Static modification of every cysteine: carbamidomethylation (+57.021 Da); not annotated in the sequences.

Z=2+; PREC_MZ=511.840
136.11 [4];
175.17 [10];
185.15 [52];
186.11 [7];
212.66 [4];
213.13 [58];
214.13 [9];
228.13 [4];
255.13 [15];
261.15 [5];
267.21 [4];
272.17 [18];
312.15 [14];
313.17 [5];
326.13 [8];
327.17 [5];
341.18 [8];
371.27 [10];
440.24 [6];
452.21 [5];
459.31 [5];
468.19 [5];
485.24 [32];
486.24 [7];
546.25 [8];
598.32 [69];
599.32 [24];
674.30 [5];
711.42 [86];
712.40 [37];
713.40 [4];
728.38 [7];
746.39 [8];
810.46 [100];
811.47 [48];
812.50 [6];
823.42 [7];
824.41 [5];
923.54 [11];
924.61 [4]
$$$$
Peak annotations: 175.17 y1 | 272.17 y2 | 371.27 y3 | 485.24 y4 | 598.32 y5 | 711.42 y6 | 810.46 y7 | 923.54 y8 | 213.13 b2 | 312.15 b3 | 255.13 y2-NH3 | 468.19 y4-NH3 | 185.15 a2 | 486.24 y4 13C | 599.32 y5 13C | 712.40 y6 13C | 811.47 y7 13C | 924.61 y8 13C
Possible peptides:
1. VLVLLNVPR [high]
Modifications: none
Formula: C48H87N13O11
Monoisotopic mass: 1021.6648 Da
Bond coverage: 8 of 8
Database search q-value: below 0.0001
Organism: Trichodesmium erythraeum
Precursor neutral mass: 1021.665 Da

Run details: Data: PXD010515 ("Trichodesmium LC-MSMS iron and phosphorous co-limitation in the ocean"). The material is from Trichodesmium erythraeum IMS101. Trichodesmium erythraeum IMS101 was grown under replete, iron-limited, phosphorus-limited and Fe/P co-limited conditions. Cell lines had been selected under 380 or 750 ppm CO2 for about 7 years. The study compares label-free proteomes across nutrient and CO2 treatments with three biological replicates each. Sample conditions: strain: IMS101. The sample was digested using trypsin. Measurements were performed with Orbitrap Fusion as the instrument. The fragment scans are low resolution (about ±0.5 m/z).